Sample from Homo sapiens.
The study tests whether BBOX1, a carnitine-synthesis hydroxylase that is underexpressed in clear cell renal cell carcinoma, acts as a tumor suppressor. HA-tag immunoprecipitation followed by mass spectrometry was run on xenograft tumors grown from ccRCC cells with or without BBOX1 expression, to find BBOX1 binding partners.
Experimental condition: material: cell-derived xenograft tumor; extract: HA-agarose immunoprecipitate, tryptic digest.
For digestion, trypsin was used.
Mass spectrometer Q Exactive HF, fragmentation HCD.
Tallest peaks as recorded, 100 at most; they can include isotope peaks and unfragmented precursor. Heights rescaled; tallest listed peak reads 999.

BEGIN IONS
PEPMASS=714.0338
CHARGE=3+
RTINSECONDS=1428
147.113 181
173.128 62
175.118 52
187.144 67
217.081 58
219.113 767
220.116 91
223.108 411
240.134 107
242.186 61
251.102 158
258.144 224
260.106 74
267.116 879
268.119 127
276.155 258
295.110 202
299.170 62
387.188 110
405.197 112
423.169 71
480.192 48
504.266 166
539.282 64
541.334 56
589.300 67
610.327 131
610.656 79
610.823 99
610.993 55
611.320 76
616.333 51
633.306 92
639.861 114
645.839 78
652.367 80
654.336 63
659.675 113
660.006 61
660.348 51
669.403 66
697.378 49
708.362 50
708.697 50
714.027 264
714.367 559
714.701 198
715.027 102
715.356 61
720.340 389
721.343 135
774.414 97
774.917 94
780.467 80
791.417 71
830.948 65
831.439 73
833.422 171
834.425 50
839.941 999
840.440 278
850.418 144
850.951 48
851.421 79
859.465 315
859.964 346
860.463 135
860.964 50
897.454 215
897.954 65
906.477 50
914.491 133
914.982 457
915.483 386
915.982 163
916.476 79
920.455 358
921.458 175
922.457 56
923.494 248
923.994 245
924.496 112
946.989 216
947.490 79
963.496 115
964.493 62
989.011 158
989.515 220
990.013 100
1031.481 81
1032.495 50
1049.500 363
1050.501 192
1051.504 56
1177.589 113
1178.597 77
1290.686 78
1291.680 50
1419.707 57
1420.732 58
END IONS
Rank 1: YMQGLKELKESLSEVEEK, probability 0.99
Modified residues: none; Calculated mass: 2139.0769 Da; Precursor error: +1.2 ppm; Share of listed intensity explained: 68%; Cleavages seen: 17 of 17; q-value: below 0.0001; Source protein: Leucine-rich repeat flightless-interacting protein 2 (LRRFIP2, Q9Y608); Protein's organism: Homo sapiens
Explained peaks: 147.113 -> y1, 276.155 -> y2, 405.197 -> y3, 504.266 -> y4, 633.306 -> y5, 720.340 -> y6, 833.422 -> y7, 920.455 -> y8, 1049.500 -> y9, 1177.589 -> y10, 589.300 -> y10++, 1290.686 -> y11, 645.839 -> y11++, 1419.707 -> y12, 774.414 -> y13++, 830.948 -> y14++, 859.465 -> y15++, 923.494 -> y16++, 989.011 -> y17++, 659.675 -> y17+++, 295.110 -> b2, 423.169 -> b3, 480.192 -> b4, 850.418 -> b7, 963.496 -> b8, 654.336 -> b11++, 1420.732 -> b12, 258.144 -> y2-H2O, 387.188 -> y3-H2O, 1031.481 -> y9-H2O, 850.951 -> y15-NH3++, 914.491 -> y16-H2O++, 914.982 -> y16-NH3++, 267.116 -> a2, 708.362 -> precursor-NH3+++, 714.027 -> precursor+++, 217.081 -> int ES, 242.186 -> int LK, 260.106 -> int MQ, 299.170 -> int QGL, 268.119 -> a2 M+1, 660.006 -> y17+++ M+1, 708.697 -> precursor-NH3+++ M+1, 714.367 -> precursor+++ M+1, 714.701 -> precursor+++ M+2, 721.343 -> y6 M+1, 774.917 -> y13++ M+1, 834.425 -> y7 M+1, 851.421 -> b7 M+1, 859.964 -> y15++ M+1, 860.463 -> y15++ M+2, 860.964 -> y15++ M+3, 915.483 -> y16-NH3++ M+1, 915.982 -> y16-NH3++ M+2, 916.476 -> y16-NH3++ M+3, 921.458 -> y8 M+1, 922.457 -> y8 M+2, 923.994 -> y16++ M+1, 924.496 -> y16++ M+2, 964.493 -> b8 M+1, 989.515 -> y17++ M+1, 990.013 -> y17++ M+2, 1050.501 -> y9 M+1, 1051.504 -> y9 M+2, 1178.597 -> y10 M+1, 1291.680 -> y11 M+1